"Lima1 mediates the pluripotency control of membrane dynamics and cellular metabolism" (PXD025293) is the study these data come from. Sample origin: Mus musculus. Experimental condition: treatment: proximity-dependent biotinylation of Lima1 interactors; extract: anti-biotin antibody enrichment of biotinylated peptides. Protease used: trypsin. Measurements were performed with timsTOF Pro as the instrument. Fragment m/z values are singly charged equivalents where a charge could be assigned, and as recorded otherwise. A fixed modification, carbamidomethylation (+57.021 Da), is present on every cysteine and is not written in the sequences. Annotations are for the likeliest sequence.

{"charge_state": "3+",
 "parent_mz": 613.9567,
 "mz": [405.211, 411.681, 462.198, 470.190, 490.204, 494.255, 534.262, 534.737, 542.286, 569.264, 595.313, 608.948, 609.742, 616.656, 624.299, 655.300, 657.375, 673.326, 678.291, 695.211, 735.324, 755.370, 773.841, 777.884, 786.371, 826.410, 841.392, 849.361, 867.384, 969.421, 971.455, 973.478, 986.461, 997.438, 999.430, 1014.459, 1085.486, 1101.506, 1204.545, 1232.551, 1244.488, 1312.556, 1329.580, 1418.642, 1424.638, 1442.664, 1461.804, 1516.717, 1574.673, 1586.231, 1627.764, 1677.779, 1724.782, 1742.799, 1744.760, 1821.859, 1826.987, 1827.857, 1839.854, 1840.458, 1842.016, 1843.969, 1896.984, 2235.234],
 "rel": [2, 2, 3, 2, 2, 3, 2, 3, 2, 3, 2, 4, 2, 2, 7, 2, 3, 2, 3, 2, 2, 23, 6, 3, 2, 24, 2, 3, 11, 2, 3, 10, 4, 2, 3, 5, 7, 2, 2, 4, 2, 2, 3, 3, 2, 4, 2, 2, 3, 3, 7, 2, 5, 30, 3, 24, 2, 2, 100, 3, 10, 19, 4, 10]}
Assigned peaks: y4 = 494.255, y6 = 755.370, y7 = 826.410, y8 = 973.478, y12 = 1442.664, y14 = 1627.764, y15 = 1742.799, b6 = 624.299, b8 = 867.384, b9 = 1014.459, b10 = 1085.486, b11 = 1232.551, b14++ = 773.841, y3-H2O = 405.211, y12-H2O = 1424.638, y15-H2O = 1724.782, b8-H2O = 849.361, b9-NH3 = 997.438, b10-NH3++ = 534.737, b12-NH3 = 1329.580, a9 = 986.461, prec = 1839.854, int(NEFA) = 462.198, int(PENE) = 470.190
Match: PDGKPENEFAFNAEFK [0.99]
Modifications: none
Chemical formula: C84H118N20O27
Calculated mass: 1838.8475 Da
Precursor error: +0.4 ppm
Explained intensity: 64%
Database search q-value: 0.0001
From protein: Inorganic pyrophosphatase (Ppa1, Q9D819)
Residues: 196-211
Protein's organism: Mus musculus
Peptide ends: one end was not made by the enzyme
Residues whose order the peaks leave open: G3-K4, P5-E6, N7-E8, A13-E14, F15-K16